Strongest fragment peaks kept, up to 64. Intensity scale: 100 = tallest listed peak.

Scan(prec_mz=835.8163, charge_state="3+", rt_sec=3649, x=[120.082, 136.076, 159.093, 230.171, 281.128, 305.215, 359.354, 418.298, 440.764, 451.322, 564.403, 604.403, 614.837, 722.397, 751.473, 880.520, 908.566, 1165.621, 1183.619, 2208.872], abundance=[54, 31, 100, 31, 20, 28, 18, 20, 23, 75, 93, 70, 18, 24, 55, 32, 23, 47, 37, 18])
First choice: (tmtpro)-SLVFEESSWFVINVIK(tmtpro)
Match confidence: fairly confident
Mods: a TMTpro tag on the N-terminus and a TMTpro tag on K16; Chemical formula: C107[13C]14H187N21[15N]4O31; Monoisotopic mass: 2504.4176 Da; Error: +3.8 ppm; Bond coverage: 6 of 15; Organism: Mus musculus; Measured neutral mass: 2504.427 Da
Peak annotations:
451.32	y1
564.40	y2
604.40	b3
751.47	b4
880.52	b5
1183.62	b8
1165.62	b8-H2O
120.08	immonium F
159.09	immonium W
305.22	whole tag

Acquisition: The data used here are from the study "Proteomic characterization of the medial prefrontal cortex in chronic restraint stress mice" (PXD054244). Sample species: Mus musculus. The sample: material: medial prefrontal cortex. Protease: trypsin. The instrument was Orbitrap Fusion Lumos.